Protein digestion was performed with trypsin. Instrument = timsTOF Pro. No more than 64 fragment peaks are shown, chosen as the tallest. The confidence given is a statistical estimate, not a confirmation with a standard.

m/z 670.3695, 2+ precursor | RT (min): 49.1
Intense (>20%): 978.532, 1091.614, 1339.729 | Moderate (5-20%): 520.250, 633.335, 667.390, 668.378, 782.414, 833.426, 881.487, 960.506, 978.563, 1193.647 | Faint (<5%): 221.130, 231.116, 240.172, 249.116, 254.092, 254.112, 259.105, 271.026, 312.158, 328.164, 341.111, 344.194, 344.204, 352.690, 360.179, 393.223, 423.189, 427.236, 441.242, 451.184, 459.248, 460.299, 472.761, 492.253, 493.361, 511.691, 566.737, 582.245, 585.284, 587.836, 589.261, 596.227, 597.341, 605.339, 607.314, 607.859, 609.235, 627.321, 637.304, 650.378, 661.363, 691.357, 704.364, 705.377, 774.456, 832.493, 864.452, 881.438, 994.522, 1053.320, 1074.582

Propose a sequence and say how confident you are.
FTLPVDHALAQK
Estimated probability: 0.99

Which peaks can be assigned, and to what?
978.532 -> y(9)+, 1091.614 -> y(10)+, 1339.729 -> prec+, 782.414 -> y(7)+, 667.390 -> y(6)+, 520.250 -> internal PVDHA, 633.335 -> internal PVDHAL, 881.487 -> y(8)+, 1193.647 -> b(11)+, 960.506 -> y(9)-H2O+, 661.363 -> prec-H2O++, 344.194 -> b(3)-H2O+, 441.242 -> y(8)++, 221.130 -> a(2)+, 231.116 -> b(2)-H2O+, 587.836 -> y(11)-H2O++, 994.522 -> b(9)+, 1074.582 -> y(10)-NH3+, 393.223 -> internal HALA, 881.438 -> b(8)+, 864.452 -> y(8)-NH3+

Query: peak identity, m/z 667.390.
m/z 667.390 is identified as y(6)+, representing the last 6 residues (HALAQK), charge 1+.

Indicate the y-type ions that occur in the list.
y6, y7, y8, y9 and y10.